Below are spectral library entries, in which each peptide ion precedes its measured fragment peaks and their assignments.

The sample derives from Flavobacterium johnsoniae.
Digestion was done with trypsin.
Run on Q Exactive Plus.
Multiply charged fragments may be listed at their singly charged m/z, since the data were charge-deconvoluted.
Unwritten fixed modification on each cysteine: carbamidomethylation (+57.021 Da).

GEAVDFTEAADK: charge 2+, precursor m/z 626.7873
> 99.045,"3"
> 101.071,"6"
> 102.056,"6" E immonium
> 120.081,"6" F immonium
> 129.103,"17" y1-H2O
> 130.087,"5" y1-NH3
> 136.076,"8"
> 141.066,"15"
> 143.118,"27" AV-CO internal
> 147.113,"10" y1
> 159.077,"32" a2
> 169.134,"6"
> 171.113,"11" AV internal
> 173.128,"6"
> 175.119,"4"
> 178.053,"3"
> 187.071,"88" b2
> 187.145,"2"
> 197.130,"3"
> 201.087,"5" EA internal
> 201.124,"2"
> 218.150,"4"
> 219.080,"4"
> 230.115,"4" a3
> 233.132,"16"
> 240.098,"3" b3-H2O
> 240.135,"3"
> 244.166,"4"
> 258.108,"76" b3
> 261.127,"4"
> 262.140,"8" y2
> 286.140,"6" AVD internal
> 302.136,"2" TEA internal
> 311.172,"4"
> 315.203,"7"
> 329.181,"12" a4
> 333.177,"11" y3
> 357.177,"3" b4
> 389.185,"9"
> 402.233,"8"
> 404.214,"16" y4
> 470.187,"2"
> 533.257,"8" y5
> 564.226,"6"
> 573.254,"3"
> 588.295,"14"
> 617.255,"3"
> 634.305,"17" y6
> 635.281,"8"
> 663.304,"3"
> 701.387,"5"
> 707.339,"4"
> 781.372,"33" y7
> 791.400,"3"
> 815.464,"3"
> 864.448,"15"
> 878.392,"4" y8-H2O
> 895.449,"4"
> 896.400,"100" y8
> 975.479,"6"
> 992.501,"7"
> 995.469,"33" y9
> 1066.504,"26" y10
> 1234.556,"6"
ID confidence: high